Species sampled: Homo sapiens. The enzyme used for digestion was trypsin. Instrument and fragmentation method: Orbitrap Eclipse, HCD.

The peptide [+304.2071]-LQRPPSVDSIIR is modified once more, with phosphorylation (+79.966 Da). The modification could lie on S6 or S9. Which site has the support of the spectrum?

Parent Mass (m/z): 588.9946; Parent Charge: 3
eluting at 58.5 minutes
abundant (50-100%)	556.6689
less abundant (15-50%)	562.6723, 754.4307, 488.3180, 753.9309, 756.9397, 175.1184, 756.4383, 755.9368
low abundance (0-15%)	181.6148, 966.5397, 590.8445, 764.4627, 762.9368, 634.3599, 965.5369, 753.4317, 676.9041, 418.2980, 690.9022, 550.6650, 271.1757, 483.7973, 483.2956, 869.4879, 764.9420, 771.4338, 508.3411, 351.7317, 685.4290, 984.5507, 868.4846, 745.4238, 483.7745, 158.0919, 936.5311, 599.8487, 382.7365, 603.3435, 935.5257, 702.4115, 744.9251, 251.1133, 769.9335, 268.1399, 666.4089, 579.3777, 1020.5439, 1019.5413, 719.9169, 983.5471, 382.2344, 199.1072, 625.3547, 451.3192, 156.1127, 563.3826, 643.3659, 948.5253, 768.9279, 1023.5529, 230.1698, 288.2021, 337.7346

y4 at 488.3180, y5 at 603.3435 and y6 at 702.4115 will fit S6 but will not fit S9. Site = S6; peptide = [+304.2071]-LQRPPS[+79.9663]VDSIIR.

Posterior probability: 99%
What each peak is:
y1-NH3 158.0919
y1 175.1184
y2-NH3 271.1757
y2 288.2021
b3++ 351.7317
b1 418.2980
b6-H3PO4++ 483.2956
b6-H3PO4++ iso1 483.7973
y4 488.3180
y5 603.3435
y11-H3PO4++ 625.3547
b3-NH3 685.4290
y6 702.4115
y7-H3PO4 771.4338
y8-H3PO4 868.4846
y9-H3PO4 965.5369